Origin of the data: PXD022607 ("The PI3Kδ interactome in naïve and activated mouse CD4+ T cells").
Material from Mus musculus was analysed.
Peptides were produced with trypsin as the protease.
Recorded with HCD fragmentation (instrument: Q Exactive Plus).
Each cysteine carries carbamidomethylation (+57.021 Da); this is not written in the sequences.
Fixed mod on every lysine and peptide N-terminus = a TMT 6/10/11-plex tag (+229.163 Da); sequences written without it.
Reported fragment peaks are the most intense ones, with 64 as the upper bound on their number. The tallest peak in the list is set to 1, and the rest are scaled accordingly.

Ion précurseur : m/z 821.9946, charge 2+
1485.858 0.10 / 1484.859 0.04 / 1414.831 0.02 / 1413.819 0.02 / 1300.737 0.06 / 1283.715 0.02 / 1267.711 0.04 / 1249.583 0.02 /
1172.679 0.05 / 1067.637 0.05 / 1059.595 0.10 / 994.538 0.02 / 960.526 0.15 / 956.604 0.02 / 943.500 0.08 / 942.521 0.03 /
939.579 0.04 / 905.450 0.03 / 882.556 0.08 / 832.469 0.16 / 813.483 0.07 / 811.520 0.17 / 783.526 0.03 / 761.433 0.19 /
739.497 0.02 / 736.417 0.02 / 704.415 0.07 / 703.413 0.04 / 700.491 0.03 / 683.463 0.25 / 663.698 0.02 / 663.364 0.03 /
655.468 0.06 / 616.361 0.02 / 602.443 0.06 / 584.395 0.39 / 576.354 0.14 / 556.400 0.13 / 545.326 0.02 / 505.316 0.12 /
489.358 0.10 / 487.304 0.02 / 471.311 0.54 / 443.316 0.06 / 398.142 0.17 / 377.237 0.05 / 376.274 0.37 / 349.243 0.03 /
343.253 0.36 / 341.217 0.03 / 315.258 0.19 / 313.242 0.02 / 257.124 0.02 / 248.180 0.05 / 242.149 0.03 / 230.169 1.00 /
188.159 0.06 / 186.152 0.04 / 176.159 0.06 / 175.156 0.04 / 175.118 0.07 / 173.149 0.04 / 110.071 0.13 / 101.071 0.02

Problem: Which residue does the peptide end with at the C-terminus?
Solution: K = lysine.

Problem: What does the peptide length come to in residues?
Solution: Its length is 11 residues.

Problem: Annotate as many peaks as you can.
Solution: 376.274 is y1 +K, 505.316 is y2 +E, 576.354 is y3 +A, 704.415 is y4 +Q, 761.433 is y5 +G, 832.469 is y6 +A, 960.526 is y7 +Q, 1059.595 is y8 +V, 1172.679 is y9 +L, 1300.737 is y10 +Q, 343.253 is b1 +L, 471.311 is b2 +Q, 584.395 is b3 +L, 683.463 is b4 +V, 811.520 is b5 +Q, 882.556 is b6 +A, 939.579 is b7 +G, 1067.637 is b8 +Q, 1267.711 is b10 +AE, 487.304 is y2-H2O, 942.521 is y7-H2O, 943.500 is y7-NH3, 1283.715 is y10-NH3, 315.258 is a1, 443.316 is a2, 556.400 is a3, 655.468 is a4, 783.526 is a5, 813.483 is p-NH3^2, 242.149 is internal-QL, 257.124 is internal-QAG, 341.217 is internal-QLV, 101.071 is Q immonium, 230.169 is tag ion

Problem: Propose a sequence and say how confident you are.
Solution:
#1 LQLVQAGQAEK: high, 99%

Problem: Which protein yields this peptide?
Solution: Phenylalanine--tRNA ligase alpha subunit (Farsa, Q8C0C7), residues 140 to 150; the same sequence is also encoded elsewhere (other genes: 1).

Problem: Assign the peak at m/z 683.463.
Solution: The ion observed at m/z 683.463 is b4. It represents the first 4 residues (LQLV), charge 1+.

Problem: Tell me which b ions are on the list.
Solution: b1, b2, b3, b4, b5, b6, b7, b8 and b10.

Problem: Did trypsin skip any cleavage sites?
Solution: No.